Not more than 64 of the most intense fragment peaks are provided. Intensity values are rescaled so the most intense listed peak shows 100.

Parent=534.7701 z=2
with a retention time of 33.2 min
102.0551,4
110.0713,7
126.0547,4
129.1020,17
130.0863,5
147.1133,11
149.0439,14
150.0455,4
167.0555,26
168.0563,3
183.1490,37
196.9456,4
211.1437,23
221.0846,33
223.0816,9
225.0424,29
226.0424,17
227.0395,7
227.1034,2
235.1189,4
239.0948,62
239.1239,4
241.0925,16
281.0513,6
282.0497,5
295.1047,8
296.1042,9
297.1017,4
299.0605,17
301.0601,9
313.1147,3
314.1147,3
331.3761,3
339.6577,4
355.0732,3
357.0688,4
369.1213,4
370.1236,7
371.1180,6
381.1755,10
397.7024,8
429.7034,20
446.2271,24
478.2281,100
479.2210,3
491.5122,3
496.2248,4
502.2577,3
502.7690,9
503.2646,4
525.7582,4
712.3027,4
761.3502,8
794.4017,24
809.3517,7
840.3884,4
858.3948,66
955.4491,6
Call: LPPHQM[+15.9949]AMK, probability 60%; or LPPHQMAM[+15.9949]K, probability 40%
These differ only in where the modification sits.
Precursor neutral mass: 1067.526 Da
Fragment assignments (first sequence):
102.0551,4 "n/a"
110.0713,7 "Imm-H"
126.0547,4 "n/a"
129.1020,17 "y1-H2O"
130.0863,5 "y1-NH3"
147.1133,11 "y1"
149.0439,14 "n/a"
150.0455,4 "n/a"
167.0555,26 "n/a"
168.0563,3 "n/a"
183.1490,37 "a2"
196.9456,4 "n/a"
211.1437,23 "b2"
221.0846,33 "n/a"
223.0816,9 "n/a"
225.0424,29 "n/a"
226.0424,17 "n/a"
227.0395,7 "n/a"
227.1034,2 "n/a"
235.1189,4 "int PH"
239.0948,62 "n/a"
239.1239,4 "n/a"
241.0925,16 "n/a"
281.0513,6 "n/a"
282.0497,5 "n/a"
295.1047,8 "n/a"
296.1042,9 "n/a"
297.1017,4 "n/a"
299.0605,17 "n/a"
301.0601,9 "n/a"
313.1147,3 "n/a"
314.1147,3 "n/a"
331.3761,3 "n/a"
339.6577,4 "n/a"
355.0732,3 "n/a"
357.0688,4 "n/a"
369.1213,4 "n/a"
370.1236,7 "n/a"
371.1180,6 "n/a"
381.1755,10 "y6 2+"
397.7024,8 "y7-CH4SO 2+"
429.7034,20 "y7 2+"
446.2271,24 "y8-CH4SO 2+"
478.2281,100 "y8 2+"
479.2210,3 "n/a"
491.5122,3 "n/a"
496.2248,4 "y4"
502.2577,3 "n/a"
502.7690,9 "p-CH4SO 2+"
503.2646,4 "n/a"
525.7582,4 "p-H2O 2+"
712.3027,4 "n/a"
761.3502,8 "y6"
794.4017,24 "y7-CH4SO"
809.3517,7 "n/a"
840.3884,4 "n/a"
858.3948,66 "y7"
955.4491,6 "y8"

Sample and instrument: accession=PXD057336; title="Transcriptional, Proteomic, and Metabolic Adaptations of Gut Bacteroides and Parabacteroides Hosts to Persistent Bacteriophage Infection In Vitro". The sample was digested using trypsin. Instrument and fragmentation method: Orbitrap Exploris 480, HCD.